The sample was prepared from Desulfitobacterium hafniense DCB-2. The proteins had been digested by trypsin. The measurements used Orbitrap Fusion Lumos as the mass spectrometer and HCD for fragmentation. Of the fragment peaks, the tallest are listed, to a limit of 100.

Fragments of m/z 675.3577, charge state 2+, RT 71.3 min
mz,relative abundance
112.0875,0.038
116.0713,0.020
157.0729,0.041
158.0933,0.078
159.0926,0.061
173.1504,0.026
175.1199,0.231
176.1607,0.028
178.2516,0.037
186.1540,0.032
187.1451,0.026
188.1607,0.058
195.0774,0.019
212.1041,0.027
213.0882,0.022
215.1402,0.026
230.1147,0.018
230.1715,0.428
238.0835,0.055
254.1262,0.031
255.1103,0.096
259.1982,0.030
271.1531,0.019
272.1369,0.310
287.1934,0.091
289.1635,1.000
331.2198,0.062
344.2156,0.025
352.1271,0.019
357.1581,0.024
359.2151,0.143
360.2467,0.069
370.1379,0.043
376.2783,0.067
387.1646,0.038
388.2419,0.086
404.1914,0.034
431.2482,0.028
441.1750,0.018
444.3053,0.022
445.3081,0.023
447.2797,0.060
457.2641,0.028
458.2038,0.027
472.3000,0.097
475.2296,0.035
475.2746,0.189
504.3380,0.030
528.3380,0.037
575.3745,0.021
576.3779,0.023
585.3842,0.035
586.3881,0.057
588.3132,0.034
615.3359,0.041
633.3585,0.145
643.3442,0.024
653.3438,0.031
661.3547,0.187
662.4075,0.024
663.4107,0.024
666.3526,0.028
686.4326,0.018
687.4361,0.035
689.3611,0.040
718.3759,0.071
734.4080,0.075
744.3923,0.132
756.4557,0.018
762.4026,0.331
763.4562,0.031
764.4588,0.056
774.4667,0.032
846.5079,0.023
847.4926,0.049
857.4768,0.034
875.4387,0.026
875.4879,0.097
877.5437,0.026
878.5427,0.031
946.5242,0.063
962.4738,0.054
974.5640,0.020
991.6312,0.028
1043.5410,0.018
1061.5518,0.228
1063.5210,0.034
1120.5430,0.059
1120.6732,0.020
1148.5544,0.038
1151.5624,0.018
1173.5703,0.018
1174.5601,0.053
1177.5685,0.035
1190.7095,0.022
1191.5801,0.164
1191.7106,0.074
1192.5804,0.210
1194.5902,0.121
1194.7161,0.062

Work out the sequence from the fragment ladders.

The uncharged mass of the precursor at m/z 675.3577 (2+) is 1348.701 Da.

The y series is read from the C-terminus and starts from water plus a proton (19.018):
y1 175.1199: +156.1021 = R
y2 289.1635: +114.0436 = N
y3 404.1914: +115.0279 = D
y4 475.2296: +71.0382 = A
y5 588.3132: +113.0836 = L/I
y6 689.3611: +101.0479 = T
y7 875.4387: +186.0776 = W
y8 962.4738: +87.0351 = S
y9 1063.5210: +101.0472 = T
Subtract the last y ion from the whole peptide (MH+): 286.19 = G with the terminal +229.16

Here is the b series, read from the N-terminus and starting from a proton (1.007):
b1 287.1934: +286.1861 = G with the terminal +229.16
b2 388.2419: +101.0485 = T
b3 475.2746: +87.0327 = S
b4 661.3547: +186.0801 = W
b5 762.4026: +101.0479 = T
b6 875.4879: +113.0853 = L/I
b7 946.5242: +71.0363 = A
b8 1061.5518: +115.0276 = D
From: last b ion; to: whole peptide (MH+ - H2O); difference: 270.15 = a gap that fits N + R (order open)

The peptide assignment is [TMT6plex]-GTSWTLADNR, for which the calculated mass is 1348.694 Da. The masses do not tell L from I, so that choice is not read from the ladders.

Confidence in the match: high, 99%
Peak identities:
y1	175.1199
y2	289.1635
y3	404.1914
y4	475.2296
y5	588.3132
y6	689.3611
y7	875.4387
y8	962.4738
y9	1063.5210
b1	287.1934
b2	388.2419
b3	475.2746
b4	661.3547
b5	762.4026
b6	875.4879
b7	946.5242
b8	1061.5518
y1-NH3	158.0933
y2-H2O	271.1531
y2-NH3	272.1369
y3-NH3	387.1646
y4-NH3	458.2038
b3-H2O	457.2641
b4-H2O	643.3442
b5-H2O	744.3923
b6-H2O	857.4768
b8-H2O	1043.5410
a1	259.1982
a2	360.2467
a3	447.2797
a4	633.3585
a5	734.4080
a6	847.4926
precursor-H2O^2	666.3526
int. TL-CO	187.1451
int. TL	215.1402
R-NH3 immonium	112.0875
W immonium	159.0926
tag ion	230.1715
Another precursor seems to contribute: [TMT6plex]-ELITSAQK[TMT6plex] (2+), giving y1 376.2783, b2 472.3000, y2 504.3380, y3 575.3745, b3 585.3842, y4 662.4075, b4 686.4326, y5 763.4562